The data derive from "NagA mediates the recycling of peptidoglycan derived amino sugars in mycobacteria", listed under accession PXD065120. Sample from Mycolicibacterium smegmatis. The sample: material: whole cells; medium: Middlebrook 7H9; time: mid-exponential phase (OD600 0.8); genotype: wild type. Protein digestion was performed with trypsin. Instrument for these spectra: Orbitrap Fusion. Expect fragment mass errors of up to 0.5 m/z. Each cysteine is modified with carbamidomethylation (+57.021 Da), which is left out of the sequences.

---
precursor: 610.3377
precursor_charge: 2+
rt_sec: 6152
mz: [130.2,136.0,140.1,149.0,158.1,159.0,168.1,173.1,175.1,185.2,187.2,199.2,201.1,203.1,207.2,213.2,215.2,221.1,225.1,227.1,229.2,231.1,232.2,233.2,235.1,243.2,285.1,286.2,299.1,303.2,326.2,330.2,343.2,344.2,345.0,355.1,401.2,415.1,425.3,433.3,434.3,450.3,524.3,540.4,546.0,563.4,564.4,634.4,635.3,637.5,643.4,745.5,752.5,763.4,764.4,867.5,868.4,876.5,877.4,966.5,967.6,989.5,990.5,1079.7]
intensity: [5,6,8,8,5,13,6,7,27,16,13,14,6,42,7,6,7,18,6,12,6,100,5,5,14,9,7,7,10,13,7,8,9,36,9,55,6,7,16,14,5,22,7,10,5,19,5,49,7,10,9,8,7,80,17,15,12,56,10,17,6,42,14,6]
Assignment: TELLEAIFGAR
How sure: confident, 99%
Other candidates: none found
PTMs: none | Formula: C55H90N14O17 | Mass error: +0.0 ppm | Cleavages seen: 8 of 10 | Species: Mycolicibacterium smegmatis | Measured neutral mass: 1218.661 Da | Stretches of unproven order: T1-E2, G9-A10
Peaks accounted for:
b2 231.1
y7 763.4
y8 876.5
y6 634.4
a2 203.1
y9 989.5
b3 344.2
y1 175.1
y4 450.3
y5 563.4
y7 isotope 764.4
y4-17 433.3
y9 isotope 990.5
y3 303.2
y8 isotope 877.4
y7-18 745.5
b7-18 752.5
b3-18 326.2
y3-17 286.2
y3-18 285.1
y6 isotope 635.3
b2-18 213.2
y2-17 229.2
y5 isotope 564.4
y1-17 158.1
y4-17 isotope 434.3